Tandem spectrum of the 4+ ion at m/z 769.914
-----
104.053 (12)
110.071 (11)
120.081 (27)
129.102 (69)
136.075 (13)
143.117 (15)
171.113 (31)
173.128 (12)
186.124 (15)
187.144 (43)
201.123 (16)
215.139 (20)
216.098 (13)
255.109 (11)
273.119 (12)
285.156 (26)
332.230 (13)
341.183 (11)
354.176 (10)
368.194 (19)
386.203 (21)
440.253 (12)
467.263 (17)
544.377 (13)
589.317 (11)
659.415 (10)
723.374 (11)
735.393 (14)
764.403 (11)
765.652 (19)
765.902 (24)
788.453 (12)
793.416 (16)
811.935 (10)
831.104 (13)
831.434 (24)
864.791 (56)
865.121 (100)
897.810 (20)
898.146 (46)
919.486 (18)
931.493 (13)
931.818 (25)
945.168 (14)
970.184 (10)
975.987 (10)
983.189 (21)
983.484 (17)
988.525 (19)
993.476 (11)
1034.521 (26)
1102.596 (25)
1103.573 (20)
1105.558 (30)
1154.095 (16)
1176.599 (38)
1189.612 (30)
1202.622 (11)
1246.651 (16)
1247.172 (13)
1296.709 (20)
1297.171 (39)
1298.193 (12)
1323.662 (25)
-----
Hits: {"LGNTVTIACPDKELGKLFAADMEDVLGKK": "90%"}
Modifications: none
Chemical formula: C135H226N34O43S2
From protein: Beta-hexosaminidase Amuc_2136 (Amuc_2136, B2UPR7)
Position in protein: 129-157
What each peak is: 104.053 = immonium M | 120.081 = immonium F | 129.102 = y1-H2O+ | 143.117 = a2+ | 171.113 = b2+ | 173.128 = int. TV-CO | 186.124 = int. GK | 187.144 = int. TI-CO | 201.123 = int. TV | 215.139 = int. TI | 216.098 = int. NT | 255.109 = int. GNT-H2O | 273.119 = int. GNT | 285.156 = b3+ | 332.230 = y3+ | 341.183 = int. PDK | 368.194 = b4-H2O+ | 386.203 = b4+ | 467.263 = b5-H2O+ | 544.377 = y5+ | 659.415 = y6+ | 735.393 = y20+++ | 765.652 = precursor-NH3++++ | 765.902 = precursor-NH3++++ 13C | 788.453 = y7+ | 793.416 = y22+++ | 811.935 = b16-H2O++ | 831.104 = y23+++ | 831.434 = y23+++ 13C | 864.791 = y24+++ | 865.121 = y24+++ 13C | 897.810 = y25+++ | 898.146 = y25+++ 13C | 919.486 = y8+ | 931.493 = y26+++ | 988.525 = y28+++ | 1034.521 = y9+ | 1102.596 = y20++ | 1105.558 = y10+ | 1154.095 = y21++ | 1176.599 = y11+ | 1189.612 = y22++ | 1323.662 = y12+

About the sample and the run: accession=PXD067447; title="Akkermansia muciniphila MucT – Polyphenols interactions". Organism of origin: Akkermansia muciniphila ATCC BAA-835. The digesting enzyme was trypsin. Tandem mass spectra were obtained on Orbitrap Exploris 480 by means of HCD fragmentation.